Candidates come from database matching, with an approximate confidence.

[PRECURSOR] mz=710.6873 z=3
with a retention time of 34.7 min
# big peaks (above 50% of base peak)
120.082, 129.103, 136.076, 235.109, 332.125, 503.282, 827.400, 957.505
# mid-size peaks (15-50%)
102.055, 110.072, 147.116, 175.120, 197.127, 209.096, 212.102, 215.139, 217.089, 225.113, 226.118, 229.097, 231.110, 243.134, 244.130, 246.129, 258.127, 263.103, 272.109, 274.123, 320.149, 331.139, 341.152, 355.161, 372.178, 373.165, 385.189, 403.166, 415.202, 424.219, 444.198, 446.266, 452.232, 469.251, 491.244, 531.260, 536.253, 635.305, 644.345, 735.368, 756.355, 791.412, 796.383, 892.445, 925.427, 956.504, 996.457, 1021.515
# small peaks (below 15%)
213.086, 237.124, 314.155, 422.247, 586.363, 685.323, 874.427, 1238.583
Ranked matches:
1. KC[+57.0215]LELFTELAEDKENYK (0.99)
Modified residues: carbamidomethylation on C2
Elemental formula: C94H148N22O32S
Calculated monoisotopic mass: 2129.0351 Da
Mass error: +2.3 ppm
Backbone bonds with an ion: 8 of 16
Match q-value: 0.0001
From protein: Heat shock protein HSP 90-alpha (HSP90AA1, P30946)
Position in protein: 395-411
Observed mass: 2129.040 Da
Residues whose order the peaks leave open: K1-E4, E8-L9, D12-E14, N15-K17
Fragment ions: y3 +NYK = 424.219, y6 +DKE = 796.383, y7 +E = 925.427, y8 +A = 996.457, y10 +EL = 1238.583, b4 = 531.260, b5 +L = 644.345, b6 +F = 791.412, y1-H2O = 129.103, b2-NH3 = 272.109, b3-NH3 = 385.189, int(C[+57.0215]LE) = 403.166, imm(E) = 102.055, imm(F) = 120.082, imm(Y) = 136.076

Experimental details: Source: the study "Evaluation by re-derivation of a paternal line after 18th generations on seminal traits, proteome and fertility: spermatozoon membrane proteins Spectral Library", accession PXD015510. Organism: Oryctolagus cuniculus cuniculus. Recorded for this sample: strain: paternal line R; material: spermatozoa. Digestion protease: trypsin. The mass spectrometer was TripleTOF 5600.